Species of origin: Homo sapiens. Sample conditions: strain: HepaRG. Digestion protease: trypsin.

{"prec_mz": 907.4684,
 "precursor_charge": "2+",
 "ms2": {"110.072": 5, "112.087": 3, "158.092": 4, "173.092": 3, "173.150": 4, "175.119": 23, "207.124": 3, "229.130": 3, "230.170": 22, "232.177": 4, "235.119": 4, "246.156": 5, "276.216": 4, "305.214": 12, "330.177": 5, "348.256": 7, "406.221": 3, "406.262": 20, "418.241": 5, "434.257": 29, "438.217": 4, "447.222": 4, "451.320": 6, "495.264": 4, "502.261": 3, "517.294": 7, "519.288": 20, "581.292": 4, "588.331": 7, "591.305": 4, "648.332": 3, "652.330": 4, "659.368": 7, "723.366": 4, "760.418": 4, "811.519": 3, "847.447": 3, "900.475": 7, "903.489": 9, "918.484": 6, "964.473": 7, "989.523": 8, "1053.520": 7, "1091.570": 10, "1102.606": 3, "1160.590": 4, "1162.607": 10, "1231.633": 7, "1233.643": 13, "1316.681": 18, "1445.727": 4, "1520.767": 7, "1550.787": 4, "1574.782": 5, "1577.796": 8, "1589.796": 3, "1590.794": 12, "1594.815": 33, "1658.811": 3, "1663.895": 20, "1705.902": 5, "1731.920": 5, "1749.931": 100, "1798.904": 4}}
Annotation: {"y1": 175.12, "y2": 246.16, "y4": 418.24, "y5": 519.29, "y6": 648.33, "y9": 903.49, "y11": 1091.57, "y12": 1162.61, "y13": 1233.64, "b1": 434.26, "b2": 581.29, "b3": 652.33, "b4": 723.37, "b8": 1053.52, "y1-NH3": 158.09, "y2-NH3": 229.13, "y3-NH3": 330.18, "y5-NH3": 502.26, "y14-CH4SO": 1316.68, "b2-CH4SO": 517.29, "b3-CH4SO": 588.33, "b4-CH4SO": 659.37, "b5-CH4SO": 760.42, "b6-CH4SO": 847.45, "b7-CH4SO": 918.48, "b7-H2O": 964.47, "b8-CH4SO": 989.52, "b9-CH4SO": 1102.61, "a1": 406.26, "Imm-R-NH3": 112.09, "cleaved tag": 305.21}
Top hit: (+304.21)-EM(+15.99)AATSAAIETATAR
Match confidence: 99%
Mods: a TMTpro tag on the N-terminus and oxidation on M2
Molecular formula: C68[13C]7H129N19[15N]2O28S
Theoretical neutral mass: 1812.9212 Da
Matched intensity: 46%
Backbone bonds with an ion: 11 of 14
Neutral mass: 1812.922 Da